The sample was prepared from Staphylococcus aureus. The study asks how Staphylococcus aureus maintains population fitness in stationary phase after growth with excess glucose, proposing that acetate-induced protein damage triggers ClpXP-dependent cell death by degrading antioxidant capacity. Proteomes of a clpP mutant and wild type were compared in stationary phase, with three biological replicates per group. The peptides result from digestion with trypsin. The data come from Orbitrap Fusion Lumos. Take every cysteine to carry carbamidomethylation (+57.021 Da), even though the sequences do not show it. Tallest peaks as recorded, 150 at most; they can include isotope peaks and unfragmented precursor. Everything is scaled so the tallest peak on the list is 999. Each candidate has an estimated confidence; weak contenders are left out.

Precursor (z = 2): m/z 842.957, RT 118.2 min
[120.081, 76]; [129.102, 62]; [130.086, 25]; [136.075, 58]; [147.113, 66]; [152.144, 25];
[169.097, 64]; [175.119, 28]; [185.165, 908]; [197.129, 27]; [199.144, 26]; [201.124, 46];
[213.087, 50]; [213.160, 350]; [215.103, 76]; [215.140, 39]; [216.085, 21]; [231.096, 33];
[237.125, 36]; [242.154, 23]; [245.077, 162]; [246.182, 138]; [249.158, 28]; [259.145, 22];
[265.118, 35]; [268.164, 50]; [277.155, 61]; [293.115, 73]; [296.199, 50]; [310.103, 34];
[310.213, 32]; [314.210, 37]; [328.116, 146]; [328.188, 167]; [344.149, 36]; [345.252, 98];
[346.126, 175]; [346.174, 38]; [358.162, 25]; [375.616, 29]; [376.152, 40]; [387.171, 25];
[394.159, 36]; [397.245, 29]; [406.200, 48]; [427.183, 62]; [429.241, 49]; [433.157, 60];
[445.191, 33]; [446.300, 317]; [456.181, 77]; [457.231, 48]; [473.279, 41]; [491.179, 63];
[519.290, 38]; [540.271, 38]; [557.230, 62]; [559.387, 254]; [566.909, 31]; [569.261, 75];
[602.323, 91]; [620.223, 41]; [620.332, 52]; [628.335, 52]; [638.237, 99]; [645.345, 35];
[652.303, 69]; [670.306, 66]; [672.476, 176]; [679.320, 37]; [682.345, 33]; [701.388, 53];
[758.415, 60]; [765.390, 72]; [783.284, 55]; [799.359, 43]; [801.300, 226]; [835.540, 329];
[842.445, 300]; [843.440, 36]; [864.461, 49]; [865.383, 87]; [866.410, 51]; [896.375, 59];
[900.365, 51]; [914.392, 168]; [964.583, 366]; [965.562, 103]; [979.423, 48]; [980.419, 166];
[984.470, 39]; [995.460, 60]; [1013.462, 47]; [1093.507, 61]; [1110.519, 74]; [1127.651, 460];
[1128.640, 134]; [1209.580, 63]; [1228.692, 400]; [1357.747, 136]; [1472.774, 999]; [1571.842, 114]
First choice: no confident match
Observed mass: 1683.899 Da